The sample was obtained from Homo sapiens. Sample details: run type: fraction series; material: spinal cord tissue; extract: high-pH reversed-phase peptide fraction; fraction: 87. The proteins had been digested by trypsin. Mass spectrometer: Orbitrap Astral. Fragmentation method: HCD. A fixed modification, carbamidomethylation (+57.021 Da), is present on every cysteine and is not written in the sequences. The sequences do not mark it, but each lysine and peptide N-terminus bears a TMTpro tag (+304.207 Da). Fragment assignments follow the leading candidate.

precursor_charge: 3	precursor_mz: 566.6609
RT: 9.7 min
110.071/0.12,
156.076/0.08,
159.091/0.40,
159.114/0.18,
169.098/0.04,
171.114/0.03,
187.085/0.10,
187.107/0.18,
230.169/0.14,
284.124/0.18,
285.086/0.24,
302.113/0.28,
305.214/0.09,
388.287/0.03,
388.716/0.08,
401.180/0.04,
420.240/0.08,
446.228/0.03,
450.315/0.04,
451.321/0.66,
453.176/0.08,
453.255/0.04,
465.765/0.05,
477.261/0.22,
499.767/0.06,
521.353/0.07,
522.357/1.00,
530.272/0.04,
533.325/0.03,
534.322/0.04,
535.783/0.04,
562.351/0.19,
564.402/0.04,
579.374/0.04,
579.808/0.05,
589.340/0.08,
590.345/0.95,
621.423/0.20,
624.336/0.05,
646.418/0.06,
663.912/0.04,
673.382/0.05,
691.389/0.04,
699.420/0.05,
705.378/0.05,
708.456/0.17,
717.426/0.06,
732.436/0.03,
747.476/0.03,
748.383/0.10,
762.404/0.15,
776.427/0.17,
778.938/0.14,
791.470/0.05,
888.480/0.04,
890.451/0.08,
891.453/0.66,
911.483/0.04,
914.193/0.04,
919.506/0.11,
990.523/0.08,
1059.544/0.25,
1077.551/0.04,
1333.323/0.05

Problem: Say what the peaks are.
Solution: 451.321 (y1); 522.357 (y2); 621.423 (y3); 708.456 (y4); 420.240 (b1); 477.261 (b2); 590.345 (b3); 776.427 (b4); 891.453 (b5); 990.523 (b6); 1077.551 (b7); 1059.544 (b7-H2O); 562.351 (a3); 159.114 (int. VS-CO); 169.098 (int. VS-H2O); 171.114 (int. GI); 187.107 (int. VS); 302.113 (int. WD); 401.180 (int. WDV); 159.091 (imm(W)); 305.214 (cleaved tag)

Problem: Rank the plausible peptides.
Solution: DGIWDVSVAK
ID confidence: 99%

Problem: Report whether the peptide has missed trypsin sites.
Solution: Zero missed sites.

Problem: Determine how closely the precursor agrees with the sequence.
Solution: Calculated m/z 566.6621 implies an error of -2.1 ppm.

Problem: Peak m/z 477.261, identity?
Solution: The ion at m/z 477.261 is b2, corresponding to the first 2 residues (DG), charge 1+.